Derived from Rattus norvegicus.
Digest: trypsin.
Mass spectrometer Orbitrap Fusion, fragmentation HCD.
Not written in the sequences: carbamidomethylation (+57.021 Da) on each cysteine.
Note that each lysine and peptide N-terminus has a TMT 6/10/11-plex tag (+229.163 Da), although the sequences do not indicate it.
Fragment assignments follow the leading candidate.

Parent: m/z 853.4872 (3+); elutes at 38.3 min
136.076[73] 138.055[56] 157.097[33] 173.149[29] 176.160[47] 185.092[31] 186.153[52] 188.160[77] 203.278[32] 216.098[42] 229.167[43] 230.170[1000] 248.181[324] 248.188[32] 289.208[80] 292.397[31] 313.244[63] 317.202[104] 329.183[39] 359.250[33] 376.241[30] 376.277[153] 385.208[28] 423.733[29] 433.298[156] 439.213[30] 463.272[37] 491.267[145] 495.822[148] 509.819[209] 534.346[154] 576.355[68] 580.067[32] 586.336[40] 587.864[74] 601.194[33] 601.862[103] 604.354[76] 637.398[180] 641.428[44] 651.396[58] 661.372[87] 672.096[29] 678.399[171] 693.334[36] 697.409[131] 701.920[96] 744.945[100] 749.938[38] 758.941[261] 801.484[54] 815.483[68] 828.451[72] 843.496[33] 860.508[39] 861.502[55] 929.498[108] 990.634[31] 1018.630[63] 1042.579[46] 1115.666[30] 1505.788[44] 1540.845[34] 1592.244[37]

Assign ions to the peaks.
376.277 y1 +K, 433.298 y2 +G, 534.346 y3 +T, 697.409 y4 +Y, 828.451 y5 +M, 929.498 y6 +T, 1042.579 y7 +I, 317.202 b1 +S, 491.267 b3 +SS, 604.354 b4 +L, 661.372 b5 +G, 1018.630 b6 +K, 509.819 b6++, 601.862 b8++ +PS, 651.396 b9++ +V, 701.920 b10++ +T, 758.941 b11++ +N, 815.483 b12++ +I, 359.250 y1-NH3, 586.336 b4-H2O, 749.938 b11-H2O++, 289.208 a1, 376.241 a2, 463.272 a3, 576.355 a4, 990.634 a6, 157.097 internal PS-CO, 185.092 internal PS, 216.098 internal TN, 329.183 internal TNI, 385.208 internal PSVT, 136.076 immonium Y, 230.170 tag ion

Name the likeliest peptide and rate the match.
1. SSSLGKPSVTNITMYTGK (confidence 0.99)

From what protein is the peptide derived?
von Willebrand factor A domain-containing protein 8 (Vwa8, A0A0G2K3W1), residues 1387 to 1404 (shared; other genes: 1).

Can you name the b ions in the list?
b1, b3, b4, b5, b6, b8, b9, b10, b11 and b12.

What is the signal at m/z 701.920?
m/z: 701.920 | Ion: b10++ | Description: the first 10 residues (SSSLGKPSVT), charge 2+

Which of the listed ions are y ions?
y1, y2, y3, y4, y5, y6 and y7.